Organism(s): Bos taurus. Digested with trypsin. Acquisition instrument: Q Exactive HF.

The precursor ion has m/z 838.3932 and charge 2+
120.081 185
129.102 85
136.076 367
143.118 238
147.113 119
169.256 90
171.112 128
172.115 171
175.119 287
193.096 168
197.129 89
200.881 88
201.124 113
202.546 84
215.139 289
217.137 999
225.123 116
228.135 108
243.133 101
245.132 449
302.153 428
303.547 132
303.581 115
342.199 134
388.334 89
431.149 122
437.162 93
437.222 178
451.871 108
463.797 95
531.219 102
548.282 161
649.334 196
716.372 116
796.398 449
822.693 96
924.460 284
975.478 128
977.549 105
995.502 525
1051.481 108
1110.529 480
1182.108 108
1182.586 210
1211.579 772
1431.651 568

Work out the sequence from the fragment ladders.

The 2+ precursor at m/z 838.3932 corresponds to a neutral mass of 1674.772 Da.

The y series is read from the C-terminus and starts from water plus a proton (19.018):
y1 175.119: +156.101 = R
y? 548.282: +373.163 = a gap (residues unknown)
y? 649.334: +101.052 = T
y? 796.398: +147.064 = F
y? 924.460: +128.062 = Q
y? 995.502: +71.042 = A
y? 1110.529: +115.027 = D
y? 1211.579: +101.050 = T
y? 1431.651: +220.072 = a mass that would fit G + Y
From the last y ion to the intact peptide (MH+): 244.13 = a mass that would fit F + P, or L/I + M

b series (read from the N-terminus; start 1.007, a proton):
b2 245.132: +244.125 = a mass that would fit F + P, or L/I + M
b3 302.153: +57.021 = G

Given the precursor mass, the b ion at 302.153 and the y ion at 1211.579 break bonds that are 163.05 apart: Y

So far the sequence reads [gap 244.125]GYTDAQFT[gap 373.163]R, with masses in place of the unread parts.

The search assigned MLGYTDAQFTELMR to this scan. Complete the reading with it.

- ML: calculated 244.125, observed 244.125
- ELM: calculated 373.167, observed 373.163
The whole peptide comes to 1674.775 Da, against 1674.772 measured.

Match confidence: very strong, 99%
Ions assigned:
| m/z | ion |
|---|---|
| 175.12 | y1 +R |
| 548.28 | y4 +ELM |
| 649.33 | y5 +T |
| 796.40 | y6 +F |
| 924.46 | y7 +Q |
| 995.50 | y8 +A |
| 1110.53 | y9 +D |
| 1211.58 | y10 +T |
| 1431.65 | y12 +GY |
| 245.13 | b2 +ML |
| 302.15 | b3 +G |
| 217.14 | a2 |
| 143.12 | internal LG-CO |
| 171.11 | internal LG |
| 215.14 | internal EL-CO |
| 225.12 | internal EL-H2O |
| 243.13 | internal EL |
| 120.08 | F immonium |
| 136.08 | Y immonium |